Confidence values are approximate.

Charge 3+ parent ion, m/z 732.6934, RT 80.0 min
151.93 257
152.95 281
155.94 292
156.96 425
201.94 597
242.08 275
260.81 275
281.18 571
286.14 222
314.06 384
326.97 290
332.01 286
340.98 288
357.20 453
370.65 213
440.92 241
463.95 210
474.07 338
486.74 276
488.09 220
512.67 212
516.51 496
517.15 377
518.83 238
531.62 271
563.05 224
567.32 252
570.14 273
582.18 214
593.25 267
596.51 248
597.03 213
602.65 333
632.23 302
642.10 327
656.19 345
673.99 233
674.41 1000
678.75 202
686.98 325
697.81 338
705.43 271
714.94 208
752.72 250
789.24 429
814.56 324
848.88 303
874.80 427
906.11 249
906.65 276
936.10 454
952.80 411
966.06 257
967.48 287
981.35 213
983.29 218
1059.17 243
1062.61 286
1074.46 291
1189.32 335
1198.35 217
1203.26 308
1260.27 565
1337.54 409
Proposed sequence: LAEAPSYGM[Oxidation]PGVAFDPSSKGAK
Confidence in the match: probable
Next best: none
Formula: C97H150N24O32S
Calculated mass: 2195.0569 Da
Precursor error: +0.7 ppm
Explained intensity: 27%
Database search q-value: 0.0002
Peak assignments: a2 156.96, y4 2+ 201.94, b3 314.06, b5-H2O or y14-H2O 3+ 463.95, y12 2+ 582.18, y7 674.41, b15-H2O 2+ 752.72, y8 789.24, y16 2+ 814.56, y18 2+ 906.65, y9 or b9 936.10, b12 1189.32, b13 or y13 1260.27

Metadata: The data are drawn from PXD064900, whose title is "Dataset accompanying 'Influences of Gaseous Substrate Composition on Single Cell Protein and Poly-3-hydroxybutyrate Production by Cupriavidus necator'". This sample is of Cupriavidus necator H16 origin. Conditions of this sample: strain: H16 (ATCC 17699); material: cell pellet; medium: defined minimal medium DSM 55 modified. The protease here was trypsin. MS instrument: Orbitrap Fusion Lumos. The fragment scans are low resolution (about ±0.5 m/z).